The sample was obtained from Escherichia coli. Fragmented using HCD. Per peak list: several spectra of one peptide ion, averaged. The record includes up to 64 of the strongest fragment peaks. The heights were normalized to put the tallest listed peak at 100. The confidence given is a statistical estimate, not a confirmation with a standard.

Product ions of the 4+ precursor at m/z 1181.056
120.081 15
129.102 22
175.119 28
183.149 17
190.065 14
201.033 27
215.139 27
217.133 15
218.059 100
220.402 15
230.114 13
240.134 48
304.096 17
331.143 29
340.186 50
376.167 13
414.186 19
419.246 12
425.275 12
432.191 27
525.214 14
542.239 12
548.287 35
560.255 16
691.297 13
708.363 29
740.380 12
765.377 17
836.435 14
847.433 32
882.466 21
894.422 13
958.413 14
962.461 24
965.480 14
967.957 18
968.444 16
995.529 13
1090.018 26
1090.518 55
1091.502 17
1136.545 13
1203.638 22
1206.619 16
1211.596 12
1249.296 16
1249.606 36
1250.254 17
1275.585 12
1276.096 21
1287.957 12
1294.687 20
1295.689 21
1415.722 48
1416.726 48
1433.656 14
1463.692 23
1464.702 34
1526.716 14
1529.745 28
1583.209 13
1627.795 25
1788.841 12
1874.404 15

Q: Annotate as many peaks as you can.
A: y(1) +R = 175.119, y(3) +LM = 419.246, y(4) +E = 548.287, y(7) +ALD = 847.433, y(8) +D = 962.461, y(10) +KI = 1203.638, y(12) +PD = 1415.722, y(12)²⁺ = 708.363, y(14) +PD = 1627.795, y(15)²⁺ +C(cam) = 894.422, y(16)²⁺ +F = 967.957, y(18)²⁺ +PF = 1090.018, y(21)²⁺ +EQN = 1275.585, y(26)²⁺ = 1583.209, b(2) +GC(cam) = 218.059, b(3) +L = 331.143, b(4) +T = 432.191, b(5) +Q = 560.255, b(6) +M = 691.297, b(4)-H2O = 414.186, b(5)-H2O = 542.239, b(9)-H2O = 958.413, a(2) = 190.065, LT internal = 215.139, TQ internal = 230.114, MGD internal = 304.096, PLE internal = 340.186, imm. F = 120.081, y(16)²⁺ 13C = 968.444, y(18)²⁺ 13C = 1090.518, y(21)²⁺ 13C = 1276.096, y(12) 13C = 1416.726

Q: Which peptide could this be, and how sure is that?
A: GC(cam)LTQMGDIPLEIKDWSQVEQNPFFC(cam)PDPDKIDALDELMR
Probability: 99%